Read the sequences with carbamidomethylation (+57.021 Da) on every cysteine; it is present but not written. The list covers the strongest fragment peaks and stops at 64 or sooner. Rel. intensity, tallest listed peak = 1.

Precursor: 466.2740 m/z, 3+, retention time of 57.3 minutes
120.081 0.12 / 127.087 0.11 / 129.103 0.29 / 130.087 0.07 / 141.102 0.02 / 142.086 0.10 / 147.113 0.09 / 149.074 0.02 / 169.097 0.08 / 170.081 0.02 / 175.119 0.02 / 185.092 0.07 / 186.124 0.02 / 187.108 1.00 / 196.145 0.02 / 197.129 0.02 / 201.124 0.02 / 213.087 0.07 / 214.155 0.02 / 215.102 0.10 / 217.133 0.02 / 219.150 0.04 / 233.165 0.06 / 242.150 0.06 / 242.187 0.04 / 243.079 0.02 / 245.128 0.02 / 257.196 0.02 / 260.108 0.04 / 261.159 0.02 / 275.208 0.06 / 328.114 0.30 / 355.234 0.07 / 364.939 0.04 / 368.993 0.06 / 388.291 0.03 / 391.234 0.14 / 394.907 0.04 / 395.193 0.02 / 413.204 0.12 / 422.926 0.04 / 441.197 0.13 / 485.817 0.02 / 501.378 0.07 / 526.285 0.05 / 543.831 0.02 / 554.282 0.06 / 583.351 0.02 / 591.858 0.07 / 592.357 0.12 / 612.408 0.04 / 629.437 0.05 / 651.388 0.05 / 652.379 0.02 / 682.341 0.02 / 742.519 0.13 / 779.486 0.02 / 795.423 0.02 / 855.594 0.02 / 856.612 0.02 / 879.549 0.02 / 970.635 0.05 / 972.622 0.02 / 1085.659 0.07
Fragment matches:
m/z 147.113: y(1) +K
m/z 275.208: y(2) +K
m/z 388.291: y(3) +L
m/z 501.378: y(4) +L
m/z 629.437: y(5) +Q
m/z 742.519: y(6) +L
m/z 855.594: y(7) +I
m/z 970.635: y(8) +D
m/z 485.817: y(8)^2+
m/z 1085.659: y(9) +D
m/z 591.858: y(10)^2+ +P
m/z 394.907: y(10)^3+
m/z 215.102: b(2) +N[Deamidated]V
m/z 129.103: y(1)-H2O
m/z 130.087: y(1)-NH3
m/z 257.196: y(2)-H2O
m/z 612.408: y(5)-NH3
m/z 583.351: y(10)-NH3^2+
m/z 187.108: a(2)
m/z 185.092: PD-CO internal
m/z 197.129: VP internal
m/z 213.087: PD internal
m/z 214.155: LQ-CO internal
m/z 242.150: LQ internal
m/z 242.187: LK internal
m/z 328.114: PDD internal
m/z 355.234: ILQ internal
m/z 441.197: PDDI internal
m/z 554.282: PDDIL internal
m/z 682.341: PDDILQ internal
Putative peptide: N[Deamidated]VPDDILQLLKK (prob. 99%)
Calculated monoisotopic mass: 1395.7973 Da
Bonds covered: 10 of 11
Precursor neutral mass: 1395.800 Da

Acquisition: This sample is of Homo sapiens origin. The protease here was trypsin. Acquired with HCD fragmentation.